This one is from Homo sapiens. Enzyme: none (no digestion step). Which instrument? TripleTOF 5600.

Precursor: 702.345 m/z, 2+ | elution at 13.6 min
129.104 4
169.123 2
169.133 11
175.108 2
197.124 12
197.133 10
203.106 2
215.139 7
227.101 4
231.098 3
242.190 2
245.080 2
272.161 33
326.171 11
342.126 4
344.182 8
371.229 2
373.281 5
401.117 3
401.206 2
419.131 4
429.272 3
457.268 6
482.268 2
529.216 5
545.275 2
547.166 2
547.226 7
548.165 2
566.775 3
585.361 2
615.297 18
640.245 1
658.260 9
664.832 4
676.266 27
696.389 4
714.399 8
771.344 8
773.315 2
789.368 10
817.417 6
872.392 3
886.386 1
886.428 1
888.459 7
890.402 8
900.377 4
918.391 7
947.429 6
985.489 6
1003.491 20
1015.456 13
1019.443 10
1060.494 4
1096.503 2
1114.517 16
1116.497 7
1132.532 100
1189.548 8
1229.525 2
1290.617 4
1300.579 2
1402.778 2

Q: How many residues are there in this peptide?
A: A total of 13 residues.

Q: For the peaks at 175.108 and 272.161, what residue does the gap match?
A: The observed gap, 97.053, agrees with the residue mass of proline (P), 97.053.

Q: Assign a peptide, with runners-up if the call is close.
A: ITEIKECADEPVG (99%)

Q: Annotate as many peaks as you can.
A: 175.108 is y2; 272.161 is y3; 401.206 is y4; 947.429 is y9; 1060.494 is y10; 1189.548 is y11; 1290.617 is y12; 215.139 is b2; 344.182 is b3; 457.268 is b4; 585.361 is b5; 714.399 is b6; 817.417 is b7; 888.459 is b8; 1003.491 is b9; 1132.532 is b10; 566.775 is b10²⁺; 615.297 is b11²⁺; 664.832 is b12²⁺; 197.124 is b2-H2O; 326.171 is b3-H2O; 696.389 is b6-H2O; 985.489 is b9-H2O; 1114.517 is b10-H2O; 429.272 is a4; 169.133 is internal PV-CO; 197.133 is internal PV; 203.106 is internal TE-CO; 227.101 is internal EP; 231.098 is internal TE; 242.190 is internal IK; 245.080 is internal DE; 342.126 is internal DEP; 371.229 is internal EIK; 419.131 is internal ECAD

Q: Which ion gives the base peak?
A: mz=1132.532; ion=b10; description=the first 10 residues (ITEIKECADE), charge 1+

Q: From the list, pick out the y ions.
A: y2, y3, y4, y9, y10, y11 and y12.